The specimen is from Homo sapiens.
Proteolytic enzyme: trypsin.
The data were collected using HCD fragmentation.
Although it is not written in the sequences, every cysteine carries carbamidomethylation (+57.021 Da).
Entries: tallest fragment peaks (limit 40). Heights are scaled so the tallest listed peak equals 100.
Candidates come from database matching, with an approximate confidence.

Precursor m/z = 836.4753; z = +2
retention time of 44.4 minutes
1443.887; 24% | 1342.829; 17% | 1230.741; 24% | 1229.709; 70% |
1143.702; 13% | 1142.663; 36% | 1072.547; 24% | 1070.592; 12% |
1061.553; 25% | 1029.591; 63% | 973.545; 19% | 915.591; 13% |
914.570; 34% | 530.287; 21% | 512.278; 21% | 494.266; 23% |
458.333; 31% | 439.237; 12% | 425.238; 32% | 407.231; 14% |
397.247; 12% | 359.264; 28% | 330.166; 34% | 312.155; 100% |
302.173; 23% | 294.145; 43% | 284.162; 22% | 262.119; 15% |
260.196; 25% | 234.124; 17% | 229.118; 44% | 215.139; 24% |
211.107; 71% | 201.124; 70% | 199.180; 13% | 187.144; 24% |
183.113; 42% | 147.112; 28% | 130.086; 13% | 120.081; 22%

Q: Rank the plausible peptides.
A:
1. [Acetyl]-SVTLSLDGAQTVVVIK (confidence 99%)

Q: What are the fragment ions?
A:
147.112  y1
260.196  y2
359.264  y3
458.333  y4
914.570  y9
1029.591  y10
1142.663  y11
1229.709  y12
229.118  b2
330.166  b3
530.287  b5
130.086  y1-NH3
211.107  b2-H2O
312.155  b3-H2O
425.238  b4-H2O
201.124  a2
302.173  a3
187.144  internal TL-CO
215.139  internal TL

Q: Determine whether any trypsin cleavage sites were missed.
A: No missed sites.

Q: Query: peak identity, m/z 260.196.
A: Ion y2 is the peak at m/z 260.196: the last 2 residues (IK), charge 1+.